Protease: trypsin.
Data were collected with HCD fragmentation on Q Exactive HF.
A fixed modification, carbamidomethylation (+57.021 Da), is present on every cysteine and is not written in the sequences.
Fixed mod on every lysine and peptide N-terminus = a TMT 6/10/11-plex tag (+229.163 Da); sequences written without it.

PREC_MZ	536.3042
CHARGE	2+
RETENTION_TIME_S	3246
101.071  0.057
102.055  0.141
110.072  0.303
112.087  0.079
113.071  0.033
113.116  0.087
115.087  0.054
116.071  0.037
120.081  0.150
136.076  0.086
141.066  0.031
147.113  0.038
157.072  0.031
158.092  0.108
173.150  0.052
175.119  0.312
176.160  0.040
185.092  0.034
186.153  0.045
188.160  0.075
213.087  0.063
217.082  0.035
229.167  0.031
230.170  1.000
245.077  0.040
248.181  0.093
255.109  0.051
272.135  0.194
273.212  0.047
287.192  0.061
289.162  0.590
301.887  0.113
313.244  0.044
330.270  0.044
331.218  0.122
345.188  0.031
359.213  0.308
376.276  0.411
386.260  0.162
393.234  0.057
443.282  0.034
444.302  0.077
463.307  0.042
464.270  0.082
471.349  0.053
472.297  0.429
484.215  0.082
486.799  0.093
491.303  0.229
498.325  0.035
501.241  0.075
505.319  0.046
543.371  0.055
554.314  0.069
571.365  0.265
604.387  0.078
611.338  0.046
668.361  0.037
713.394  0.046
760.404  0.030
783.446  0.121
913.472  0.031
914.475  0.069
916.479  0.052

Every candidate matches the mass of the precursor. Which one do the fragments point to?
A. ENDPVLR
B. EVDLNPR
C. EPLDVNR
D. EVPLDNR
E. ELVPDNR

Option E.

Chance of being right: 95%
Ions assigned:
y1: 175.119
y2: 289.162
y4: 501.241
y6: 713.394
b1: 359.213
b2: 472.297
b3: 571.365
b5: 783.446
y1-NH3: 158.092
y2-NH3: 272.135
y4-NH3: 484.215
a1: 331.218
a2: 444.302
a3: 543.371
imm E: 102.055
imm R-NH3: 112.087
cleaved tag: 230.170